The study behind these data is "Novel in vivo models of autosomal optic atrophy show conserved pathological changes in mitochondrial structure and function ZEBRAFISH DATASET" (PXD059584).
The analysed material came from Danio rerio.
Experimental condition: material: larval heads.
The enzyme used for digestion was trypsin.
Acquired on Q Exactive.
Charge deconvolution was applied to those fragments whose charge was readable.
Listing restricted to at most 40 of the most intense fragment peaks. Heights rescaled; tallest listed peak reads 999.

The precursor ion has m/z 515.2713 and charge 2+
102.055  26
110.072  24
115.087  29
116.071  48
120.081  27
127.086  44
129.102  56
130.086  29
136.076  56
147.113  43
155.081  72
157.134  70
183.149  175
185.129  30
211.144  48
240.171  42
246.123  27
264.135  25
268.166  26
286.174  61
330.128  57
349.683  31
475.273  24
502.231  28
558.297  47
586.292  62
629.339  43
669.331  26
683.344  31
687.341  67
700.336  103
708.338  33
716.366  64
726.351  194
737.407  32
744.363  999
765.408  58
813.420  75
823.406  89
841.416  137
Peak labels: 744.363 = b8+; 726.351 = b8-H2O+; 183.149 = PI-CO internal; 841.416 = b9+; 823.406 = b9-H2O+; 813.420 = a9+; 155.081 = GP internal; 687.341 = b7+; 716.366 = a8+; 586.292 = b6+; 286.174 = y3+; 211.144 = PI internal; 558.297 = a6+; 127.086 = GP-CO internal; 268.166 = y3-H2O+; 669.331 = b7-H2O+
Best match: DGSRGLTGPIG
Assignment confidence: favoured